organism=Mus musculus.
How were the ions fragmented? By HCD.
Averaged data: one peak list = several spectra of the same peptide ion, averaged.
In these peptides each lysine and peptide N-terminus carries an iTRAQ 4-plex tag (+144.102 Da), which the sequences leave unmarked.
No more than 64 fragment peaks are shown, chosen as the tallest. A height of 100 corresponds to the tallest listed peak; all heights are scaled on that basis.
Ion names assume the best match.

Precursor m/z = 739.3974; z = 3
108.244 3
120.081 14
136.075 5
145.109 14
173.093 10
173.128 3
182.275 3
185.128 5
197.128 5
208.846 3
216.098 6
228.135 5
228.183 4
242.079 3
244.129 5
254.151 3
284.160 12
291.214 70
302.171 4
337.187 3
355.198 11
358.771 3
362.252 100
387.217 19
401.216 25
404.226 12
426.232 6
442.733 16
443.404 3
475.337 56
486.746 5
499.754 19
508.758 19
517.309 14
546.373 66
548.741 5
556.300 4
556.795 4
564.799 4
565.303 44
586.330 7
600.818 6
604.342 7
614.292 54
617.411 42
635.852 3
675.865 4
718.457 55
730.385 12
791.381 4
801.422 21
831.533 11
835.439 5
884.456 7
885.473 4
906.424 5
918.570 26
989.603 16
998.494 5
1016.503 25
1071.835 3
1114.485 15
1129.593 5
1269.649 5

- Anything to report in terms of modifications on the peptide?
  Yes. Present: phosphorylation on S7.

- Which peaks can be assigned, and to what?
  362.25,y2
291.21,y1
546.37,y4
475.34,y3
718.46,y6
617.41,y5
918.57,y8
1016.50,b10-H3PO4
801.42,b8-H3PO4
989.60,y9
1114.49,b10
517.31,b4
145.11,whole tag
404.23,b3
284.16,int TIS-H2O
730.39,b7-H3PO4
831.53,y7
173.09,int AT
586.33,b5-H2O
604.34,b5
216.10,int TN
244.13,int TAA
1129.59,b11-H3PO4
228.14,int NL
185.13,int LA
302.17,int TIS

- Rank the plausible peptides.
    SATISGS[+79.9663]ATNLASLTAALAK 95%

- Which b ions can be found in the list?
  b3, b4, b5 and b10.